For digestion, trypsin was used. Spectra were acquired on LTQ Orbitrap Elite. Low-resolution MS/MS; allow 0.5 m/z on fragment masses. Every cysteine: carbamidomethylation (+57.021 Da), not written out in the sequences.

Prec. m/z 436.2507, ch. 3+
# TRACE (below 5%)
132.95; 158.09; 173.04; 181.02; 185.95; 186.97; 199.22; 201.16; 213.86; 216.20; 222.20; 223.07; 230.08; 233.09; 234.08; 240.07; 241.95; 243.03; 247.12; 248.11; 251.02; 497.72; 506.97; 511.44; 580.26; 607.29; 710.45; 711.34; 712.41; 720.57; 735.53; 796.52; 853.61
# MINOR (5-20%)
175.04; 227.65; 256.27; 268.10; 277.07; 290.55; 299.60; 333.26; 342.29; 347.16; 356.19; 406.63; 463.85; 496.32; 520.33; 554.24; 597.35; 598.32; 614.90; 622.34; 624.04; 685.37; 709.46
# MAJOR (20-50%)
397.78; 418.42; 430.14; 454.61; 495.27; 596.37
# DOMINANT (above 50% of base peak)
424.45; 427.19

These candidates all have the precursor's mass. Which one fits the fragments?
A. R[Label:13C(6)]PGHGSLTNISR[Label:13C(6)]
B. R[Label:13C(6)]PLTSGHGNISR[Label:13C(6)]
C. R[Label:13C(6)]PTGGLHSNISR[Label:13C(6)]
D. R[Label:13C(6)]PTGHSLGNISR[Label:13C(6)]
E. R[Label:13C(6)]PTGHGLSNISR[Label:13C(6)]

The answer is A.

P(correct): 99%
Matched peaks: 227.65 b4^2, 256.27 b5^2, 268.10 y2, 299.60 b6^2, 347.16 b7-H2O^2 or b10^3, 356.19 b7^2, 397.78 b8-H2O^2, 406.63 b8^2, 418.42 y8-H2O^2, 427.19 y8^2, 430.14 precursor-H2O^3, 463.85 b9^2, 495.27 y4, 496.32 y4+i, 520.33 b10^2, 596.37 y5, 597.35 y5+i, 709.46 y6, 710.45 y6+i, 711.34 b7, 712.41 b7+i, 796.52 y7, 853.61 y8